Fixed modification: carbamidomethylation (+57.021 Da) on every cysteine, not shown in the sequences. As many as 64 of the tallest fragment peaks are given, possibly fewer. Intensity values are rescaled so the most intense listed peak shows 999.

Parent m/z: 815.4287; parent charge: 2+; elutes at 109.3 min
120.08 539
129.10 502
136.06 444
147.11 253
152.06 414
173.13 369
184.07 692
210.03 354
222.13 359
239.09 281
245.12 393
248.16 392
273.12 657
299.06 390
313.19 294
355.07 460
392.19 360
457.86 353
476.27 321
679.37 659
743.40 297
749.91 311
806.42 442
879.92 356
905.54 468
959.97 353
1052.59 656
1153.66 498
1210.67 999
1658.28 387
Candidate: GSGAFGTFTVTKDITK
Confidence in the match: 0.99
Theoretical neutral mass: 1628.8410 Da
Precursor error: +1.1 ppm
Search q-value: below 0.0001
Neutral mass: 1628.843 Da
Order not fixed by the main ion series: G1-S2, G3-A4, T7-F8, T9-K12, D13-I14
What each peak is: 120.08 [imm. F], 129.10 [y1-H2O], 147.11 [y1], 184.07 [b3-H2O], 245.12 [a4], 248.16 [y2], 273.12 [b4], 476.27 [y4], 679.37 [y12^2+], 743.40 [y14^2+], 806.42 [parent-H2O^2+], 905.54 [y8], 1153.66 [y10], 1210.67 [y11]

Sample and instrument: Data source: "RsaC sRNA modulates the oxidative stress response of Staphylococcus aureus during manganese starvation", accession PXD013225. Source organism: Staphylococcus aureus. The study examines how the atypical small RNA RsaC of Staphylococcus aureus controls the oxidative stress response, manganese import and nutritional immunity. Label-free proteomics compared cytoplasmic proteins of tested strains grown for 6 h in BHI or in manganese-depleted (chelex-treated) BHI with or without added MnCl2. Sample conditions: material: cytoplasmic proteins; method: label-free nanoLC-MS/MS. Protease for the digest: trypsin.